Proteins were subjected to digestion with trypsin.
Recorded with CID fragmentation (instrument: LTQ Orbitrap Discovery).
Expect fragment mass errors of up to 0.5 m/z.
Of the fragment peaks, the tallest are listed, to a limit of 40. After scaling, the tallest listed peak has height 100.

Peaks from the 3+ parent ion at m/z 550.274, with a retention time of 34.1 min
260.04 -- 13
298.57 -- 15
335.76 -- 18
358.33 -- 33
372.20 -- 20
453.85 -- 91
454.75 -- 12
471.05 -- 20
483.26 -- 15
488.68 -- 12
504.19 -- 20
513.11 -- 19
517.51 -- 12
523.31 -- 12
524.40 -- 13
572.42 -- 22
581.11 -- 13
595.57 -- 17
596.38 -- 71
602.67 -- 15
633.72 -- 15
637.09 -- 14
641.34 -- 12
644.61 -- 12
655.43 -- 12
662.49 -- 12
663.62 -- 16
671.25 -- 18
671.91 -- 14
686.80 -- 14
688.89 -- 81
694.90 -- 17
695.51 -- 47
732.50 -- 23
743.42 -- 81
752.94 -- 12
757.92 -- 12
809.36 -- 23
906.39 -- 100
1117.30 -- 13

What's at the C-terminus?
Lysine (K).

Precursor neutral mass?
Taking the proton mass 1.00728 off the m/z and then multiplying by 3 gives 1647.800 Da.

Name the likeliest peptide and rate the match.
[+57.0215]-SKGEHFPYEQEIK (fairly confident)

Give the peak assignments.
260.04,y2+
298.57,b5++
372.20,b6++ or y3-NH3+
453.85,y7++
517.51,y4+
688.89,y11++
695.51,b11++
743.42,b6+
752.94,y12++
809.36,y6+
906.39,y7+

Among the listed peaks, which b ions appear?
b5, b6 and b11.

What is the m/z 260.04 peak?
The signal at m/z 260.04 corresponds to y2+, namely the last 2 residues (IK), charge 1+.

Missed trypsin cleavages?
missed=1; after K2.

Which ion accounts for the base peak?
m/z 906.39 represents y7+, namely the last 7 residues (PYEQEIK), charge 1+.